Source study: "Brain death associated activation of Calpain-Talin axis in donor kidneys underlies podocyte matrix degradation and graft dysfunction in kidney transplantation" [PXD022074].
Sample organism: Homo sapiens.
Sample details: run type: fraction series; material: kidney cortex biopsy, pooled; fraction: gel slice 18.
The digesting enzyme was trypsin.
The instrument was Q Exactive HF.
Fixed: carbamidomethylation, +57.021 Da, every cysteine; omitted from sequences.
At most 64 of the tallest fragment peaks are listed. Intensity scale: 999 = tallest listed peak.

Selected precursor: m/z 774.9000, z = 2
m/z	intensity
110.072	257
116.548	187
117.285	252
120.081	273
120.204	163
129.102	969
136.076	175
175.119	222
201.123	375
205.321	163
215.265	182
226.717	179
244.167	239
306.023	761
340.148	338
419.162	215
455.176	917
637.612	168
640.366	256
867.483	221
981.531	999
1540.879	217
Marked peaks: 129.102: y1-H2O; 136.076: Imm-Y; 340.148: b3; 455.176: b4; 640.366: y5; 867.483: y7; 981.531: y8
First choice: (-17.03)-QDLDINNITTYKK
Probability correct: 0.90
Formula: C68H109N17O24; Calculated mass: 1547.7831 Da; Error: +1.5 ppm; Share of listed intensity explained: 50%; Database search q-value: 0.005; Source protein: Calbindin (CALB1, P05937); Location: 224-236; Taxon: Homo sapiens; Neutral mass: 1547.785 Da